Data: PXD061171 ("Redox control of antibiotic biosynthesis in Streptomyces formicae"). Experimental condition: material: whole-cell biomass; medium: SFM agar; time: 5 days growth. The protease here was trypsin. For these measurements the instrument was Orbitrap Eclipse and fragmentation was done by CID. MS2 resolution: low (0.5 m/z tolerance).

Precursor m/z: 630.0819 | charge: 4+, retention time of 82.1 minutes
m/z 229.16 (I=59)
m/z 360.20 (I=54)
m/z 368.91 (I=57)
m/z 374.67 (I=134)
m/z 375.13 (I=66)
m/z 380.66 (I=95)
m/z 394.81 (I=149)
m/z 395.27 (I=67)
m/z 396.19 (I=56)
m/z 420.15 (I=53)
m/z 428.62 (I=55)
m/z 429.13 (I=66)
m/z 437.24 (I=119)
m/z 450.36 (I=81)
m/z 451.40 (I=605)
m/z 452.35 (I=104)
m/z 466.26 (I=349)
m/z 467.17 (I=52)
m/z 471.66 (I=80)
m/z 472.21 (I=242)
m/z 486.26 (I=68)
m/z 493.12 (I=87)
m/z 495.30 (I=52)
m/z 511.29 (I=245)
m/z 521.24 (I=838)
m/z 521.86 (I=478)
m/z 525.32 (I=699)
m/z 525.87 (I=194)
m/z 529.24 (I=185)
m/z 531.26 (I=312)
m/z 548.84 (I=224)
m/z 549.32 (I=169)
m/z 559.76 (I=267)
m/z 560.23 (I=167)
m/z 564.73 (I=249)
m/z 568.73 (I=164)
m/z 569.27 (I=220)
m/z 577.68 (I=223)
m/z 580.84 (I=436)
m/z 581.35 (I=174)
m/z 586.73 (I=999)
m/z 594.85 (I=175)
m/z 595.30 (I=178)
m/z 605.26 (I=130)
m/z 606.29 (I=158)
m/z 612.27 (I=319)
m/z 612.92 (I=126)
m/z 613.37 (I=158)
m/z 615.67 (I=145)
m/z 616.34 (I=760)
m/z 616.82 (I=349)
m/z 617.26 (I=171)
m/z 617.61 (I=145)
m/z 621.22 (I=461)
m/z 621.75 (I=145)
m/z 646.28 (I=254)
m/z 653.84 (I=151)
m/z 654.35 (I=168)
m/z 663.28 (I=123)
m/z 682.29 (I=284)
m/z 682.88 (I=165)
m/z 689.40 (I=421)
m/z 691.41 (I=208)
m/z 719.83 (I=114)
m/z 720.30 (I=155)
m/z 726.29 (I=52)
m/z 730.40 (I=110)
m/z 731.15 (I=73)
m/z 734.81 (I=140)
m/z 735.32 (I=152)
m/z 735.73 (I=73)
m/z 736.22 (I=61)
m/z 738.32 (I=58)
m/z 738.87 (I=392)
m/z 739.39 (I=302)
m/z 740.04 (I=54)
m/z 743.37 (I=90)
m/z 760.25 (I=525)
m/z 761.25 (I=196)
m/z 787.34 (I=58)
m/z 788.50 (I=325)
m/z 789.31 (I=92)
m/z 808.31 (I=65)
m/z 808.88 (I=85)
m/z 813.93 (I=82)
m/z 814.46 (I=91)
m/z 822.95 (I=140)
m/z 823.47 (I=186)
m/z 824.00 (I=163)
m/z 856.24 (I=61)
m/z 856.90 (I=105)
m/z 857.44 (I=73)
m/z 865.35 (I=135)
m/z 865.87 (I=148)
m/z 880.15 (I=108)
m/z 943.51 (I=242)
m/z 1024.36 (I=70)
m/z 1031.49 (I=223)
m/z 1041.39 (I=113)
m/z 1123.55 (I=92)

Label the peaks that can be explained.
y(3) at 360.20, y(5) at 531.26, y(6) at 646.28, y(7) at 760.25, y(7)++ at 380.66, y(8)++ at 437.24, y(10) at 1041.39, y(10)++ at 521.24, y(12)++ at 606.29, y(14)++ at 691.41, y(15)++ at 734.81, y(16)++ at 808.88, y(17)++ at 865.87, b(4) at 689.40, b(5) at 788.50, b(12)++ at 738.87, b(13)++ at 787.34, b(14)++ at 822.95, y(2)-NH3 at 229.16, y(7) M+1 at 761.25, b(5) M+1 at 789.31

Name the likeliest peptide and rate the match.
(tmtpro)-GVDIVNM(ox)SIGGLPALNDGNNAR
Estimated confidence: high

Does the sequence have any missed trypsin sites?
Zero missed sites.

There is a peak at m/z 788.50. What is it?
It is b(5) at m/z 788.50: the first 5 residues (GVDIV), charge 1+.